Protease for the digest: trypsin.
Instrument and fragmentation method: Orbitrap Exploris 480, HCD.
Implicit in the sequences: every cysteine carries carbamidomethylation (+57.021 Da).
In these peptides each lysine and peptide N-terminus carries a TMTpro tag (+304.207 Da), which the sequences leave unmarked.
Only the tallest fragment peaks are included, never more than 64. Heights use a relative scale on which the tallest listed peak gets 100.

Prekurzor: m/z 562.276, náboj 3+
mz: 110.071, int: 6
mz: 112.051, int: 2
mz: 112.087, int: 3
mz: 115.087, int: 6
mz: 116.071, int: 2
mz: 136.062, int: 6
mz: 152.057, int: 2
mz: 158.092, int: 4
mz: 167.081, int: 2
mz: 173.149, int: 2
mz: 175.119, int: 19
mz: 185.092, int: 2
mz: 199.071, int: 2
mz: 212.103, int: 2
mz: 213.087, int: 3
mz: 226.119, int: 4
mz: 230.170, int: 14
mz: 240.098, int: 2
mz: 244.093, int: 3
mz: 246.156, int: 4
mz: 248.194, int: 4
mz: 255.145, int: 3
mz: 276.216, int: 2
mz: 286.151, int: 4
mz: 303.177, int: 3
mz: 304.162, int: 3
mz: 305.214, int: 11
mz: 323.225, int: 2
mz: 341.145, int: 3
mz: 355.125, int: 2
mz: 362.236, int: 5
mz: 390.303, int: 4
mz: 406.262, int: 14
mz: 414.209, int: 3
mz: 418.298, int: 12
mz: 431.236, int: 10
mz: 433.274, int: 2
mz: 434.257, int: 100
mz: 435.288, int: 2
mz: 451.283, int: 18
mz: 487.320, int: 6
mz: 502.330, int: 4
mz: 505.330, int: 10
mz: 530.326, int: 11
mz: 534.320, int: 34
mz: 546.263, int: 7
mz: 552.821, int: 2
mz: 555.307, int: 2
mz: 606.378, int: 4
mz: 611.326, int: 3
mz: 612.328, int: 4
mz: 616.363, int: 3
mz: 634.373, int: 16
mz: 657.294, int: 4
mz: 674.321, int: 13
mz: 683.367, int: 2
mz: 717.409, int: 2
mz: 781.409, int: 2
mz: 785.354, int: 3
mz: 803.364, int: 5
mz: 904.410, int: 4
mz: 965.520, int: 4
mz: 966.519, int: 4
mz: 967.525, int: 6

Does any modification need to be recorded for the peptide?
Modified: yes (oxidation on M4).

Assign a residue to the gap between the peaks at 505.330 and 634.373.
Subtraction gives 129.043, which matches the residue mass of glutamate (E) (129.043).

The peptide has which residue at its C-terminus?
R, that is, arginine.

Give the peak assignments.
175.119: y1 +R, 303.177: y2 +Q, 431.236: y3 +Q, 546.263: y4 +D, 674.321: y5 +Q, 803.364: y6 +E, 904.410: y7 +T, 418.298: b1 +L, 505.330: b2 +S, 634.373: b3 +E, 781.409: b4 +M[Oxidation], 158.092: y1-NH3, 286.151: y2-NH3, 414.209: y3-NH3, 657.294: y5-NH3, 785.354: y6-H2O, 487.320: b2-H2O, 616.363: b3-H2O, 717.409: b4-CH4SO, 390.303: a1, 606.378: a3, 112.087: immonium R-NH3, 305.214: whole tag

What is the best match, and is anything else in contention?
LSEM[Oxidation]TEQDQQR
Posterior probability: 0.99

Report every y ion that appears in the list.
y1, y2, y3, y4, y5, y6 and y7.

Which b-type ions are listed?
b1, b2, b3 and b4.

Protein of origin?
Creatine kinase S-type, mitochondrial (CKMT2, P17540), residues 210 to 220.